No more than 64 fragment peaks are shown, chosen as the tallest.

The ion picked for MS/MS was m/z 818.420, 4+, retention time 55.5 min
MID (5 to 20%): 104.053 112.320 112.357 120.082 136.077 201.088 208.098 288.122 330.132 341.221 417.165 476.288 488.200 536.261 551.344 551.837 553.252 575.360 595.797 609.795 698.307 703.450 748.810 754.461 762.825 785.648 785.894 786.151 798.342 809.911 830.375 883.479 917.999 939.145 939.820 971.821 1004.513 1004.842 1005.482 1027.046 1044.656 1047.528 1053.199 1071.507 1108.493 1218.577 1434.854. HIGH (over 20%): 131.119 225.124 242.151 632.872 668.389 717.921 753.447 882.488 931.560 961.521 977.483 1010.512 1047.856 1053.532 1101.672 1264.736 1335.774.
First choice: IQVDTERDNFMSAEEAVAYGLIDKVLTSR - 0.99
Modifications: none; Formula: C141H228N38O49S; Theoretical neutral mass: 3269.6238 Da; Share of listed intensity explained: 73%; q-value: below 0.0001; Order not shown by the fragments: T5-N9, I22-D23, L26-R29
Peak assignments: [(476.29, "y4"), (575.36, "y5"), (703.45, "y6"), (931.56, "y8"), (1044.66, "y9"), (1101.67, "y10"), (551.34, "y10 2+"), (1264.74, "y11"), (632.87, "y11 2+"), (1335.77, "y12"), (668.39, "y12 2+"), (1434.85, "y13"), (717.92, "y13 2+"), (753.45, "y14 2+"), (882.49, "y16 2+"), (918.00, "y17 2+"), (961.52, "y18 2+"), (1027.05, "y19 2+"), (939.15, "y25 3+"), (977.48, "y26 3+"), (1010.51, "y27 3+"), (1053.20, "y28 3+"), (242.15, "b2"), (341.22, "b3"), (1071.51, "b9"), (536.26, "b9 2+"), (1218.58, "b10"), (609.80, "b10 2+"), (225.12, "b2-NH3"), (201.09, "int. AE"), (288.12, "int. SAE"), (330.13, "int. AEE"), (417.17, "int. SAEE"), (104.05, "Imm-M"), (120.08, "Imm-F"), (136.08, "Imm-Y"), (1053.53, "y28 3+ iso1")]

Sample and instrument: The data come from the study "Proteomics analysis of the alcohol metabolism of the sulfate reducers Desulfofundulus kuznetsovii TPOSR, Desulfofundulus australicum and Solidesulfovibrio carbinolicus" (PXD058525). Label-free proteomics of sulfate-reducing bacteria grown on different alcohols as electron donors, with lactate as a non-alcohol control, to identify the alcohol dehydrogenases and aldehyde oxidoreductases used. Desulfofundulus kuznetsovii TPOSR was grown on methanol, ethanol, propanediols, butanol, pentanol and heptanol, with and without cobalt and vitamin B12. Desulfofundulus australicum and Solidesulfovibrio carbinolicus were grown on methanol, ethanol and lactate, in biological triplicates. The sample: material: cells; genotype: wild type; treatment: electron donor: methanol; dose: 20 mM; medium: sulfate basal medium with cobalt and vitamin B12; time: mid-exponential phase. The proteins were cleaved with trypsin. The measurements used Orbitrap Exploris 480 as the mass spectrometer and HCD for fragmentation.